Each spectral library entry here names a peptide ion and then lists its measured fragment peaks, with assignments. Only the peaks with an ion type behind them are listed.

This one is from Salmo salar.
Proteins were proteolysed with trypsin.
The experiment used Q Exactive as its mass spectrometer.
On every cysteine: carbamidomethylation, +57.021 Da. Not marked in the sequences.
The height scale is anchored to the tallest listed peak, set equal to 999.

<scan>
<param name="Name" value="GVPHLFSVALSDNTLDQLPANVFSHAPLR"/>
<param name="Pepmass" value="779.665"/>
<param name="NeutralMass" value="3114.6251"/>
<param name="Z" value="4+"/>
<mz_array>175.119 216.098 235.119 244.093 283.140 348.202 357.177 382.209 385.256 456.293 504.295 556.305 593.354 604.830 651.368 661.373 680.384 716.887 720.376 738.395 782.913 809.439 819.452 827.452 837.460 908.498 926.523 1021.589 1040.562 1111.605 1191.627 1208.653 1321.736</mz_array>
<intensity_array>82 125 269 254 138 76 153 77 225 171 99 70 125 603 79 109 258 88 68 97 102 108 79 381 147 284 115 80 102 122 67 999 67</intensity_array>
<ann>"y1+" "internal NT" "internal PH" "internal DQ" "internal PAN" "internal PHL" "internal LDQ" "internal PANV" "y3+" "y4+" "b5+" "y10++" "y5+" "y11++" "b6+" "y12++" "y6+" "y13-NH3++" "b7-H2O+" "b7+" "y14++" "y7-H2O+" "b8-H2O+" "y7+" "b8+" "b9+" "y8+" "b10+" "y9+" "y10+" "y11-NH3+" "y11+" "y12+"</ann>
</scan>
Reliability: secure